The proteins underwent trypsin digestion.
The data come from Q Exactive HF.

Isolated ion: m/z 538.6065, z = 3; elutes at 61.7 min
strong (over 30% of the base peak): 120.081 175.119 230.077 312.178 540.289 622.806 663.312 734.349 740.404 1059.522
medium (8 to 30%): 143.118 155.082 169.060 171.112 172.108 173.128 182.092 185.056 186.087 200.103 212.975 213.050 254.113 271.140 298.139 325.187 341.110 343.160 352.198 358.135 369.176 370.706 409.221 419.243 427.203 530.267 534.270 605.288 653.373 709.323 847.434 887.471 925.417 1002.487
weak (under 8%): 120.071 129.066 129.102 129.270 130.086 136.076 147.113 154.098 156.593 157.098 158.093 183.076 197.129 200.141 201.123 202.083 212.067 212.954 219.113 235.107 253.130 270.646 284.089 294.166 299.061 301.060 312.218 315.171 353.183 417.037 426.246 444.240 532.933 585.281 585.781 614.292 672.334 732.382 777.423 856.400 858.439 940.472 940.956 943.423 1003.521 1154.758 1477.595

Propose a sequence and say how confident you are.
QAAVGQGDFSLLDHR (0.99)

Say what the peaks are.
| m/z | ion |
|---|---|
| 312.178 | y_2 |
| 120.081 | immonium F |
| 540.289 | y_4 |
| 740.404 | y_6 |
| 175.119 | y_1 |
| 622.806 | y_11²⁺ |
| 1059.522 | y_9 |
| 653.373 | y_5 |
| 709.323 | b_8-H2O |
| 887.471 | y_7 |
| 427.203 | y_3 |
| 143.118 | internal AV-CO |
| 530.267 | y_9²⁺ |
| 352.198 | b_4-H2O |
| 186.087 | internal GQ |
| 172.108 | a_2 |
| 200.103 | b_2 |
| 271.140 | b_3 |
| 182.092 | b_2-H2O |
| 254.113 | b_3-NH3 |
| 370.706 | y_6²⁺ |
| 409.221 | b_5-H2O |
| 173.128 | internal SL-CO |
| 171.112 | internal AV |
| 358.135 | internal GQGD |
| 585.781 | y_10-NH3²⁺ |
| 235.107 | internal FS |
| 129.102 | internal VG-CO |
| 201.123 | internal SL |
| 353.183 | b_4-NH3 |
| 253.130 | b_3-H2O |
| 943.423 | b_10-H2O |
| 614.292 | y_11-NH3²⁺ |
| 672.334 | y_12²⁺ |
| 270.646 | y_4²⁺ |
| 532.933 | precursor-NH3³⁺ |
| 444.240 | y_7²⁺ |
| 856.400 | b_9-H2O |
| 156.593 | y_2²⁺ |
| 158.093 | y_1-NH3 |
| 157.098 | internal VG |
| 183.076 | b_2-NH3 |
| 294.166 | y_2-H2O |
Likely interfering peptide: DNLAEDIMR, charge 2, m/z 538.75; its peaks: b_2 230.077, b_3 343.160, y_3 419.243, y_4 534.270, y_5 663.312, y_6 734.349, y_7 847.434